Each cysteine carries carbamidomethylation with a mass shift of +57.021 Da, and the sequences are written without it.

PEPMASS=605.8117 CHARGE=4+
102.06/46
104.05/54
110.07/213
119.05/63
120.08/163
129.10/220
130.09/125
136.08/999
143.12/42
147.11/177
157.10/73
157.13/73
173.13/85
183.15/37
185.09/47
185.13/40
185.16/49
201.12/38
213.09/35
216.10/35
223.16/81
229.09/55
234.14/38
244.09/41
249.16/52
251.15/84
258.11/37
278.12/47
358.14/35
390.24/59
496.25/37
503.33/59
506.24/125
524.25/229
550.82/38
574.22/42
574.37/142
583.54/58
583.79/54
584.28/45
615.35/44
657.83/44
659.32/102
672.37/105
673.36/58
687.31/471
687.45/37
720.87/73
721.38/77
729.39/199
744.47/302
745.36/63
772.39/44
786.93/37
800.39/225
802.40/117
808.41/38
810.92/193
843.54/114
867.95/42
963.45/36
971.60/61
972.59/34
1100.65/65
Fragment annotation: 147.11 [y1]; 234.14 [y2]; 390.24 [y3]; 503.33 [y4]; 574.37 [y5]; 687.45 [y6]; 744.47 [y7]; 843.54 [y8]; 971.60 [y9]; 1100.65 [y10]; 550.82 [y10^2+]; 615.35 [y11^2+]; 672.37 [y12^2+]; 729.39 [y13^2+]; 810.92 [y14^2+]; 251.15 [b2]; 524.25 [b5]; 687.31 [b6]; 800.39 [b7]; 963.45 [b8]; 129.10 [y1-H2O]; 130.09 [y1-NH3]; 720.87 [y13-NH3^2+]; 802.40 [y14-NH3^2+]; 506.24 [b5-H2O]; 223.16 [a2]; 496.25 [a5]; 659.32 [a6]; 157.10 [internal VG]; 157.13 [internal LA-CO]; 185.13 [internal LA]; 216.10 [internal NE-CO]; 229.09 [internal NN]; 244.09 [internal NE]; 258.11 [internal EQ]; 278.12 [internal YN]; 358.14 [internal NNE]; 102.06 [immonium E]; 110.07 [immonium H]; 136.08 [immonium Y]; 721.38 [y13-NH3^2+ isotope]
Assignment: HIDSAYLYNNEEQVGLAIRSK
Match probability: 0.99
Mods: none
Chemical formula: C106H166N30O35
Bond coverage: 17 of 20
Source protein: Aldo-keto reductase family 1 member C4 (AKR1C4, P17516)
Protein positions: 48-68
Protein's organism: Homo sapiens
Order taken from the database: H1-I2, D3-A5

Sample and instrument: Taxonomy: Homo sapiens. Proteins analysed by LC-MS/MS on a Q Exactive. Experimental condition: method: Q Exactive, LC-MS/MS. Protease used: trypsin. The fragmentation method was HCD.